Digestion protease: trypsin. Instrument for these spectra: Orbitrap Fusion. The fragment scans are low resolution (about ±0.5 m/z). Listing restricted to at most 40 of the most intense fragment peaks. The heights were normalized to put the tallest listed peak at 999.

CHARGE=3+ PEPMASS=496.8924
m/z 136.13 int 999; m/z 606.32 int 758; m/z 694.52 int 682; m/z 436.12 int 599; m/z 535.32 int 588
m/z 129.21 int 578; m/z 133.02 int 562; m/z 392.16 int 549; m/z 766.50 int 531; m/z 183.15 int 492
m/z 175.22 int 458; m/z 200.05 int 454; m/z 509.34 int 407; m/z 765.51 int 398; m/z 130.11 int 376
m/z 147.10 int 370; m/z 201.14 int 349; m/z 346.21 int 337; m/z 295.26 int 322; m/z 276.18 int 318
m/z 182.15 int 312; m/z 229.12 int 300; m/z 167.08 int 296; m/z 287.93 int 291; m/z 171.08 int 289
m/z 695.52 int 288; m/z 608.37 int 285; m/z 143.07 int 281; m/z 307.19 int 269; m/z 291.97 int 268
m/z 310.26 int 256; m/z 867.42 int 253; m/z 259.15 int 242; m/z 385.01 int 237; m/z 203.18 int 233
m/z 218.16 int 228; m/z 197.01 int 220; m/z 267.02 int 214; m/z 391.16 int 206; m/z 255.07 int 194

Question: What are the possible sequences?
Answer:
1) LDYMVTC(cam)AVC(cam)TR (0.99)

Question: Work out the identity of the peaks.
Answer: 136.13 [imm(Y)], 175.22 [y1], 229.12 [b2], 259.15 [y2-NH3], 276.18 [y2], 392.16 [b3], 436.12 [y3], 535.32 [y4], 606.32 [y5], 867.42 [y7]

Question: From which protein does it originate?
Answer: Uncharacterized protein KIAA0930 homolog (Q4G008), residues 114 to 125 (shared; other genes: 1).

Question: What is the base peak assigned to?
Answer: m/z 136.13 is due to imm(Y), that is, the immonium ion of tyrosine.

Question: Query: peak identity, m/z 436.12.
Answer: The signal at m/z 436.12 is annotated y3: the last 3 residues (CTR), charge 1+.